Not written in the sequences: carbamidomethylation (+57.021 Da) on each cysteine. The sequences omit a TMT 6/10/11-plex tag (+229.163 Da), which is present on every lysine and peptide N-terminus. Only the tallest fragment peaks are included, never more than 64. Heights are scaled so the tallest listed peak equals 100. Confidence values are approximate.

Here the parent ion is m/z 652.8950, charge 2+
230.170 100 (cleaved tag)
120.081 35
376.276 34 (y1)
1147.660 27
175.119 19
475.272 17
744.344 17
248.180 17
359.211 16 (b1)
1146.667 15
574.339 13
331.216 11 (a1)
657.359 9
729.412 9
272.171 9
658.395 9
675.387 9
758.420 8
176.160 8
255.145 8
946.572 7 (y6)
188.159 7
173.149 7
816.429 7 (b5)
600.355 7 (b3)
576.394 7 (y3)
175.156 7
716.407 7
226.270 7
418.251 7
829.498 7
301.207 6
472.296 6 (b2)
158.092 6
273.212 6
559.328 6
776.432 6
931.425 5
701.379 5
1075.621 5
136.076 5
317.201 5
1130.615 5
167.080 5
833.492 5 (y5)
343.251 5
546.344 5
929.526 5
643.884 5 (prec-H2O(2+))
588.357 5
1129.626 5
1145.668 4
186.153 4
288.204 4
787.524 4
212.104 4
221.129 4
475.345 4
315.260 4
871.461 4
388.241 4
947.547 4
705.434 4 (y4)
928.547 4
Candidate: EIQESLK
Conf.: 0.98
Competing matches: none found
Molecular formula: C52[13C]8H103N11[15N]2O18 | Precursor mass error: +0.1 ppm | Bonds covered: 6 of 6 | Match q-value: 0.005 | Observed mass: 1303.775 Da | Order not shown by the fragments: none

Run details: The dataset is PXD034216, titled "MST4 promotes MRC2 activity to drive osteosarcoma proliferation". Sample: Homo sapiens. The sample: strain: SaOS-2; material: osteosarcoma cells; tmt mix: MST4 overexpression and empty vector control, three replicates each. Proteins were subjected to digestion with trypsin. Fragmentation: HCD; instrument: Orbitrap Fusion.